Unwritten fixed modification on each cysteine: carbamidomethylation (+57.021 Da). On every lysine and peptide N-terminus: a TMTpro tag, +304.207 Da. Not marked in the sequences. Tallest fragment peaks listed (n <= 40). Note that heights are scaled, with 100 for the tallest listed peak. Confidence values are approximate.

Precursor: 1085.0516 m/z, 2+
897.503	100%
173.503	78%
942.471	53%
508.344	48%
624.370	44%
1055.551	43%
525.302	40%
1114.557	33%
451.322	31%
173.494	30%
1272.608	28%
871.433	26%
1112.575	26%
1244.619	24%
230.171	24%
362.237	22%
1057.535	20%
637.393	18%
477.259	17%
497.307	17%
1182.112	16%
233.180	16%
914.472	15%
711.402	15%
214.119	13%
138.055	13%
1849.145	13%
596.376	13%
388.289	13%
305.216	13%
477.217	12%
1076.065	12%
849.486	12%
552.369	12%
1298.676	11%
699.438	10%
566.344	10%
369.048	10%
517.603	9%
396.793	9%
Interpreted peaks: 305.216 is tag ion | 362.237 is b1 | 451.322 is y1 | 497.307 is a2 | 508.344 is y2 | 525.302 is b2 | 596.376 is a3 | 624.370 is b3 | 637.393 is y3 | 711.402 is b4 | 871.433 is b5 | 897.503 is y5 | 914.472 is a6 | 942.471 is b6 | 1055.551 is b7 | 1057.535 is y6 | 1112.575 is b8 | 1114.557 is y7 | 1244.619 is a9 | 1272.608 is b9 | 1298.676 is y9
Likeliest peptide: GYVSCALGCPYEGK
Est. probability: 99%
Modified residues: only the fixed ones
Elemental formula: C83[13C]14H151N19[15N]4O28S2
Error: -0.2 ppm
Cleavages seen: 12 of 13
Organism: Mus musculus
Measured neutral mass: 2168.089 Da
Stretches of unproven order: P10-Y11

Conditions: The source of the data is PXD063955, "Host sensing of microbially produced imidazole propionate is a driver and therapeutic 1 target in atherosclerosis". The sample analysed here came from Mus musculus. The protease here was trypsin. The instrument in this experiment was Orbitrap Fusion; ions were fragmented by HCD.